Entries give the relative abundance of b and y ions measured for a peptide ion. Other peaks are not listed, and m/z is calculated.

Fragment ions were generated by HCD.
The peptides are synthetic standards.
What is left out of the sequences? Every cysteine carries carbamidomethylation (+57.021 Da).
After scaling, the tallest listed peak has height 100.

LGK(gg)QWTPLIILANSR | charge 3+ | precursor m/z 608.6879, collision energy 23
  262.151 <2> [y2]
  280.661 <5> [y5++]
  337.203 <19> [y6++]
  376.194 <25> [y3]
  393.745 <12> [y7++]
  413.251 <4> [b3]
  414.722 <17> [b6++]
  447.231 <94> [y4]
  463.248 <8> [b7++]
  498.814 <70> [y9++]
  519.790 <36> [b8++]
  541.309 <5> [b4]
  549.338 <7> [y10++]
  560.315 <100> [y5]
  576.332 <67> [b9++]
  632.874 <60> [b10++]
  673.399 <98> [y6]
  689.416 <22> [b11++]
  724.935 <9> [b12++]
  727.389 <13> [b5]
  786.483 <47> [y7]
  827.475 <2> [y13++]
  828.436 <52> [b6]
  855.986 <2> [y14++]
  899.567 <6> [y8]
  996.620 <37> [y9]
  1038.573 <26> [b8]
  1151.657 <25> [b9]
  1264.741 <6> [b10]

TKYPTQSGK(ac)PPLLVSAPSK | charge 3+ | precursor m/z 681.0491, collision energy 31
  147.113 <9> [y1]
  230.150 <11> [b2]
  234.145 <2> [y2]
  331.198 <25> [y3]
  393.213 <6> [b3]
  402.235 <8> [y4]
  456.282 <10> [y9++]
  489.267 <18> [y5]
  504.808 <100> [y10++]
  517.269 <11> [b9++]
  565.796 <20> [b10++]
  588.335 <22> [y6]
  614.322 <2> [b11++]
  670.864 <2> [b12++]
  701.419 <37> [y7]
  719.372 <2> [b6]
  814.503 <8> [y8]
  863.426 <5> [b8]
  906.499 <2> [y17++]
  911.556 <32> [y9]
  1008.609 <71> [y10]
  1033.531 <34> [b9]

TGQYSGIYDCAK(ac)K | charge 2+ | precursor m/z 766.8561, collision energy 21
  147.113 <16> [y1]
  159.076 <4> [b2]
  287.135 <49> [b3]
  317.218 <4> [y2]
  450.198 <34> [b4]
  537.230 <18> [b5]
  548.286 <14> [y4]
  623.792 <4> [y10++]
  663.313 <27> [y5]
  687.822 <26> [y11++]
  707.336 <32> [b7]
  716.332 <4> [y12++]
  826.376 <82> [y6]
  870.399 <12> [b8]
  939.460 <14> [y7]
  996.482 <69> [y8]
  1083.514 <100> [y9]
  1246.577 <67> [y10]
  1386.599 <14> [b12]

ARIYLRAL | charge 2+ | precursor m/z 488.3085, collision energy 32
  132.102 <19> [y1]
  203.139 <23> [y2]
  228.146 <23> [b2]
  341.230 <6> [b3]
  359.240 <6> [y3]
  387.243 <61> [b6++]
  422.761 <6> [b7++]
  452.790 <6> [y7++]
  472.324 <26> [y4]
  504.293 <26> [b4]
  617.377 <29> [b5]
  635.388 <77> [y5]
  748.472 <100> [y6]

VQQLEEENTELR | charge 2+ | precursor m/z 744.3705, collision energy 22
  175.119 <12> [y1]
  228.134 <100> [b2]
  288.203 <15> [y2]
  356.193 <66> [b3]
  417.246 <10> [y3]
  469.277 <33> [b4]
  518.293 <10> [y4]
  598.320 <21> [b5]
  630.807 <57> [y10++]
  632.336 <19> [y5]
  694.836 <22> [y11++]
  727.362 <26> [b6]
  761.379 <26> [y6]
  856.405 <6> [b7]
  890.421 <38> [y7]
  970.448 <3> [b8]
  1019.464 <54> [y8]
  1071.495 <3> [b9]
  1132.548 <42> [y9]
  1200.538 <3> [b10]
  1260.607 <63> [y10]
  1313.622 <3> [b11]

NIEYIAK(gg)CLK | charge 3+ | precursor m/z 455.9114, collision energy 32
  147.113 <36> [y1]
  228.134 <28> [b2]
  260.197 <9> [y2]
  357.177 <21> [b3]
  367.205 <12> [y5++]
  420.228 <54> [y3]
  423.747 <8> [y6++]
  505.279 <6> [y7++]
  520.240 <7> [b4]
  569.800 <2> [y8++]
  662.365 <45> [y4]
  733.403 <100> [y5]
  846.487 <31> [y6]
  1009.550 <7> [y7]

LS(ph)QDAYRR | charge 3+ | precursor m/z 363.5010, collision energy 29
  166.114 <1> [y2++]
  175.119 <31> [y1]
  247.645 <6> [y3++]
  283.164 <100> [y4++]
  331.220 <2> [y2]
  340.677 <25> [y5++]
  404.707 <31> [y6++]
  488.206 <2> [y7++]
  494.283 <3> [y3]
  565.320 <4> [y4]
  680.347 <4> [y5]

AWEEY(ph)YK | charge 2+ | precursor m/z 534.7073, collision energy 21
  147.113 <2> [y1]
  258.124 <83> [b2]
  310.176 <2> [y2]
  387.166 <7> [b3]
  406.149 <1> [y5++]
  499.189 <29> [y6++]
  516.209 <2> [b4]
  553.206 <8> [y3]
  682.248 <28> [y4]
  811.291 <100> [y5]
  997.370 <2> [y6]